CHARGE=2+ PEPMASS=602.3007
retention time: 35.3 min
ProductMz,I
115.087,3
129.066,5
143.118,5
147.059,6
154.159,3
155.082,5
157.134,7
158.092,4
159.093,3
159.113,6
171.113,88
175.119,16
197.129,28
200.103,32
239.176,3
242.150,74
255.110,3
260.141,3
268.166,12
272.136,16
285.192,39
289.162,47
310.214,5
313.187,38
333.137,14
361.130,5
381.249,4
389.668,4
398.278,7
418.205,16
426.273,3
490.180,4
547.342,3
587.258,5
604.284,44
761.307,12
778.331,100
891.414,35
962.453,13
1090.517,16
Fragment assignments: 129.066 internal-GA; 143.118 a2; 158.092 y1-17; 159.093 immonium W; 171.113 b2; 175.119 y1; 200.103 internal-GAA; 242.150 b3; 272.136 y2-17; 285.192 a4; 289.162 y2; 313.187 b4; 333.137 internal-C[Propionamide]W-28; 361.130 internal-C[Propionamide]W; 389.668 y5(2+); 398.278 a5; 418.205 y3; 426.273 b5; 587.258 y4-17; 604.284 y4; 761.307 y5-17; 778.331 y5; 891.414 y6; 962.453 y7; 1090.517 y9
Possible peptides:
- LGAAIC[Propionamide]WENR - moderate
- IGAAIC[Propionamide]WENR - very weak
Mass alone cannot separate the I and L versions.
Measured neutral mass: 1202.587 Da

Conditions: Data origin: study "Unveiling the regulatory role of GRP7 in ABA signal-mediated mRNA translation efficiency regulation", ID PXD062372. Taxon: Arabidopsis thaliana. Sample details: material: seedlings, 3 days old; strain: Col-0; genotype: pACTIN2::FLAG-eL18y transgenic; extract: anti-FLAG immunoprecipitate; method: in-gel digest, nanoLC-MS/MS Q Exactive. Digestion enzyme: trypsin. Fragmentation was done with HCD.